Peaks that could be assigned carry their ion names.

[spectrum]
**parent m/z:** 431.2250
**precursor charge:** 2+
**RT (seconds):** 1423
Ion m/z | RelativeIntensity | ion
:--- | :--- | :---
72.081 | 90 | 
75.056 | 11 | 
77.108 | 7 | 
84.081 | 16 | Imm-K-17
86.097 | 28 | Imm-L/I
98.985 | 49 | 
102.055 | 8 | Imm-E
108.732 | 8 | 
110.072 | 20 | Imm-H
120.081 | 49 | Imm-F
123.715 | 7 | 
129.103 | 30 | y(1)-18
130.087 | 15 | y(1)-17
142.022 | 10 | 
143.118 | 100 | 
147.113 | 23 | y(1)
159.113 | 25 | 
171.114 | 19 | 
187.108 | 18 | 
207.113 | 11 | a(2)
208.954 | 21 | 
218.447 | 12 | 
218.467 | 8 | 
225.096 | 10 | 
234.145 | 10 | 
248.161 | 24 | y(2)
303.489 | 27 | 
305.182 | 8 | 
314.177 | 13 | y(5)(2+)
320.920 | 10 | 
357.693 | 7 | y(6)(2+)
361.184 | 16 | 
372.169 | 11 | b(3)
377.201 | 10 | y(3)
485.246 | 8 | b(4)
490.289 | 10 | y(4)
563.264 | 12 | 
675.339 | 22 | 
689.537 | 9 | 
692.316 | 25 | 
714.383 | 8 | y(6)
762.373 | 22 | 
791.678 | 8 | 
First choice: FSHLETK, probability 0.90
Mods: none; Elemental formula: C39H60N10O12; Calculated monoisotopic mass: 860.4392 Da; Error: -4.4 ppm; Bond coverage: 6 of 6; Organism: Drosophila melanogaster; Order not fixed by the main ion series: none

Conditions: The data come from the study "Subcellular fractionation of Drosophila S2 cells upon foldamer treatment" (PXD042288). Sample species: Drosophila melanogaster. Experimental condition: material: cultured cells; medium: Schneider's Drosophila medium; time: 48 h. Digestion of the proteins employed trypsin. Instrument = Q Exactive HF; fragmentation = HCD.